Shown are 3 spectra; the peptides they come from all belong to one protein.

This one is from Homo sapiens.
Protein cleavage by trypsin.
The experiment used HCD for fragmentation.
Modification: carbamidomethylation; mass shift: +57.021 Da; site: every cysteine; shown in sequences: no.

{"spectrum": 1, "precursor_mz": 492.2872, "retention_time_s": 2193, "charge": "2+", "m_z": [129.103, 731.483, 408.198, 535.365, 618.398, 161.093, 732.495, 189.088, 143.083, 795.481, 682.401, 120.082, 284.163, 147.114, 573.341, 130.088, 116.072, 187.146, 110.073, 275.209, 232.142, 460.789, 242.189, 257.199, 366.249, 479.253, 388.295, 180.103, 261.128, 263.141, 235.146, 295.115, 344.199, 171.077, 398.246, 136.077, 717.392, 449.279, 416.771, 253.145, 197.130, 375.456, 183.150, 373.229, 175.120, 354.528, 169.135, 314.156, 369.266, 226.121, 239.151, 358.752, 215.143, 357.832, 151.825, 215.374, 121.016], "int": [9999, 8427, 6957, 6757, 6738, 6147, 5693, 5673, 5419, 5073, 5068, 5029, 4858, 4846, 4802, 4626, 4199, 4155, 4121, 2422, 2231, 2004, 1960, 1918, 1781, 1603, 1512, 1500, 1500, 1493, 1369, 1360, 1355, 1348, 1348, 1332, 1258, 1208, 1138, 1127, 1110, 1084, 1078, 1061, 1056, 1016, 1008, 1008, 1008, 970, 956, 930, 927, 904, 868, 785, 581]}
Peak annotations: y1 147.114; y2 275.209; y3 388.295; y4 535.365; y5 682.401; y6 795.481; y6 2+ 398.246; b2 189.088; y1-H2O 129.103; y1-NH3 130.088; y2-H2O 257.199; y5-CH4SO 618.398; y6-CH4SO 731.483; y6-CH4SO 2+ 366.249; b2-H2O 171.077; b3-H2O 284.163; a2 161.093; int(LM[Oxidation]F) 408.198; F immonium 120.082
First choice: STLM[Oxidation]FLKK (99%)

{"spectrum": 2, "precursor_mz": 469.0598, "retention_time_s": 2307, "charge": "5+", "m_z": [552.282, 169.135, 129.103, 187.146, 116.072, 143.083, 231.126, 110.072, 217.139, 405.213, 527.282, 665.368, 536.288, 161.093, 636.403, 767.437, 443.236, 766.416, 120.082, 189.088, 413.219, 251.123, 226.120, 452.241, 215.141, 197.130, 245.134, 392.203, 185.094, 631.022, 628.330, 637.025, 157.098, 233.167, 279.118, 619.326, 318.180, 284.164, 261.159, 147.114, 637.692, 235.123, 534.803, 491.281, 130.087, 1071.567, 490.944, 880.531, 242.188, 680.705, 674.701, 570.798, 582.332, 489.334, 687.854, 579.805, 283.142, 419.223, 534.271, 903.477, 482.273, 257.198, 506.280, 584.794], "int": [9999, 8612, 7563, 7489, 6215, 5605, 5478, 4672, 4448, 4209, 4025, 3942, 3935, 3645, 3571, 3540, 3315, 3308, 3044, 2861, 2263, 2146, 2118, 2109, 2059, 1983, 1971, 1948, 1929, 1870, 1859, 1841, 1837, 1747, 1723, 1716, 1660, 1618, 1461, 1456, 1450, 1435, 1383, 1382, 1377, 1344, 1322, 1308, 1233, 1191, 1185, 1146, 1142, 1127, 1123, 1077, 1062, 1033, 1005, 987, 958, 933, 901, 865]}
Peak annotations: y1 147.114; y2 261.159; y3 318.180; y4 405.213; y5 552.282; y6 665.368; y7 766.416; y8 903.477; y8 2+ 452.241; y10 1071.567; y10 2+ 536.288; y11 2+ 579.805; y12 2+ 628.330; y12 3+ 419.223; y17 3+ 637.025; y18 3+ 680.705; b2 189.088; y1-H2O 129.103; y1-NH3 130.087; y5-H2O 534.271; y8-H2O 2+ 443.236; y10-H2O 2+ 527.282; y11-H2O 2+ 570.798; y12-H2O 2+ 619.326; y13-H2O 2+ 687.854; b3-H2O 284.164; a2 161.093; int(PS-CO) 157.098; int(PS) 185.094; int(TL-CO) 187.146; int(TL-H2O) 197.130; int(TL) 215.141; int(LM-CO) 217.139; int(HP) 235.123; int(LK) 242.188; int(LM) 245.134; int(MF-CO) 251.123; int(KK) 257.198; int(MF) 279.118; int(LMF) 392.203; H immonium 110.072; F immonium 120.082
First choice: STLMFLKKHPSPAHTLFSGNK (99%)

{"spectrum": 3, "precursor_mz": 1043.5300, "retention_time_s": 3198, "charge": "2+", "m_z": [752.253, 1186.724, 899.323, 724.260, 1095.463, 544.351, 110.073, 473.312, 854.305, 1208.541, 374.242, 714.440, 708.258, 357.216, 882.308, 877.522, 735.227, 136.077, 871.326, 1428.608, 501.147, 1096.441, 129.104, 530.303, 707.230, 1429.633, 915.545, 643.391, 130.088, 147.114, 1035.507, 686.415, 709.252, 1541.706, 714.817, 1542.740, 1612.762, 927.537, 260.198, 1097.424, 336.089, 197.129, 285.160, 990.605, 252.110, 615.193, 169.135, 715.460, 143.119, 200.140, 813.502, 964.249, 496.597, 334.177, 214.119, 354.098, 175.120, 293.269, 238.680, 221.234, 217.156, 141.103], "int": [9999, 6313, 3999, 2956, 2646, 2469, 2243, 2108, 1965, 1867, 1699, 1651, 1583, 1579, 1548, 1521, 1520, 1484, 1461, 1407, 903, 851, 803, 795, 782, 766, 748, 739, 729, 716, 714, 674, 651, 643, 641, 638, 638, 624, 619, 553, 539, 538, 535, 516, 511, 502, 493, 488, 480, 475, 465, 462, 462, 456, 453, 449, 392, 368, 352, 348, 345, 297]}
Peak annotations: y1 147.114; y2 260.198; y3 374.242; y4 473.312; y5 544.351; y8 877.522; y9 990.605; y11 1186.724; b12 1429.633; b13 1542.740; y1-H2O 129.104; y1-NH3 130.088; y3-NH3 357.216; int(AVN) 285.160; int(IYG) 334.177; int(PVIYG) 530.303; int(PVIYGI) 643.391; H immonium 110.073; Y immonium 136.077
First choice: EENENHFPVIYGIAVNIK (90%)

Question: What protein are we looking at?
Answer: Protein N-terminal asparagine amidohydrolase (NTAN1, Q96AB6).

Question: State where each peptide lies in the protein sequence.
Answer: EENENHFPVIYGIAVNIK (168-185), STLMFLKK (270-277), STLMFLKKHPSPAHTLFSGNK (270-290).

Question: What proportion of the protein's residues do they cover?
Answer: 13% of the sequence (39 out of 310 residues).